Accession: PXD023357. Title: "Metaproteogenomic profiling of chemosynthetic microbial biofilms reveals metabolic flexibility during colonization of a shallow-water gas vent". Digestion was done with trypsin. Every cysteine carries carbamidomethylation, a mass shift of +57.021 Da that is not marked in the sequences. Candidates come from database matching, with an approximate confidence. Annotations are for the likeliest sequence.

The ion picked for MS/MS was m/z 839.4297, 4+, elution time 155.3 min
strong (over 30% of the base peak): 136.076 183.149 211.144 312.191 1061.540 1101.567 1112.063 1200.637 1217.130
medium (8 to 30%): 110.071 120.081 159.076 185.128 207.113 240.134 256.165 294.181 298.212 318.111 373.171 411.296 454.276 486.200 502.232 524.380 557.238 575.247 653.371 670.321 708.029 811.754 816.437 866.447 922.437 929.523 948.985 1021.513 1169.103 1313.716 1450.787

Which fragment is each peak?
454.276 y4; 653.371 y6 +AQ; 816.437 y7 +Y; 929.523 y8 +I; 1101.567 y10 +GD; 1200.637 y11 +V; 1313.716 y12 +L; 1450.787 y13 +H; 948.985 y17++; 1061.540 y19++ +PQ; 708.029 y19+++; 1112.063 y20++ +T; 1217.130 y22++ +PI; 811.754 y22+++; 159.076 b2 +AS; 373.171 b4 +VD; 575.247 b6 +MA; 922.437 b9 +IAY; 240.134 b3-H2O; 486.200 b5-H2O; 557.238 b6-H2O; 670.321 b7-H2O; 183.149 int PI-CO; 185.128 int AI; 211.144 int PI; 256.165 int AIA; 294.181 int PIT-H2O; 312.191 int PIT; 318.111 int DMA; 110.071 imm(H); 136.076 imm(Y)

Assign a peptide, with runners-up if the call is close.
  ASVDMAIAYPITPQSEVMHLVGDIYAQGHIK [0.99]